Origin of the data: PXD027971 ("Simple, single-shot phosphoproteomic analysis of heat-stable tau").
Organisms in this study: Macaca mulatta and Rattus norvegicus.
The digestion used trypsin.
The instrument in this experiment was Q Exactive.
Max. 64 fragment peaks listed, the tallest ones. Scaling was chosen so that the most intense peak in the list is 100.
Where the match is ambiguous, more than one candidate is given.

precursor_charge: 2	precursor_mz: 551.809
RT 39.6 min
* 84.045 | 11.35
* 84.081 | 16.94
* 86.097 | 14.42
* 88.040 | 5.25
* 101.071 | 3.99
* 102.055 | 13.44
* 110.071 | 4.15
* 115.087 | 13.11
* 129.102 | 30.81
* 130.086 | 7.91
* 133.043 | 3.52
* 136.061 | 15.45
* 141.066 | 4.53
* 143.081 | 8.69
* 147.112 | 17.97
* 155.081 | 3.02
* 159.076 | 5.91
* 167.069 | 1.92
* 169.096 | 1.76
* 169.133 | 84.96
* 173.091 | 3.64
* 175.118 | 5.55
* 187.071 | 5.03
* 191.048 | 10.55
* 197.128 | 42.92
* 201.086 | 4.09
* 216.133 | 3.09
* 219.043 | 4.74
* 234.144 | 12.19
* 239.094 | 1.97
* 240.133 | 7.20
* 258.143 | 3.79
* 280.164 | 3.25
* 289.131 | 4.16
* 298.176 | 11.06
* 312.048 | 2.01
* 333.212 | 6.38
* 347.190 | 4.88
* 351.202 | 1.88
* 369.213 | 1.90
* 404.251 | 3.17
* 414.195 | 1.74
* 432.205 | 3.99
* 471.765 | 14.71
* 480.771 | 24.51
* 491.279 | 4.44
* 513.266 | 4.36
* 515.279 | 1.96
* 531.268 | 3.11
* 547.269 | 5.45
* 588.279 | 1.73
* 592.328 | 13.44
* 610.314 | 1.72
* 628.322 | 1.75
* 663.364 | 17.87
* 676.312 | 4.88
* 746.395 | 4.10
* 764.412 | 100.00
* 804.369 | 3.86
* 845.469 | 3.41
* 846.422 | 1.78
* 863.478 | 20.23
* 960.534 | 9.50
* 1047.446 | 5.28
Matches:
1. AAPVTATSAVSK	0.99
PTMs: none
Formula: C47H83N13O17
Calculated monoisotopic mass: 1101.6030 Da
Neutral mass: 1101.603 Da
Order not fixed by the main ion series: none
Explained peaks: y1 (147.112) | y2 (234.144) | y3 (333.212) | y4 (404.251) | y5 (491.279) | y6 (592.328) | y7 (663.364) | y8 (764.412) | y9 (863.478) | y10 (960.534) | y10++ (480.771) | b2 (143.081) | b3 (240.133) | y1-H2O (129.102) | y1-NH3 (130.086) | y2-H2O (216.133) | y8-H2O (746.395) | y9-H2O (845.469) | y10-H2O++ (471.765) | a2 (115.087) | int. SA-H2O (141.066) | int. TA-H2O (155.081) | int. SA (159.076) | int. AP (169.096) | int. PV-CO (169.133) | int. TA (173.091) | int. PV (197.128) | int. SAV (258.143) | int. PVT-H2O (280.164) | int. PVT (298.176) | int. APVT (369.213) | imm. K-NH3 (84.081)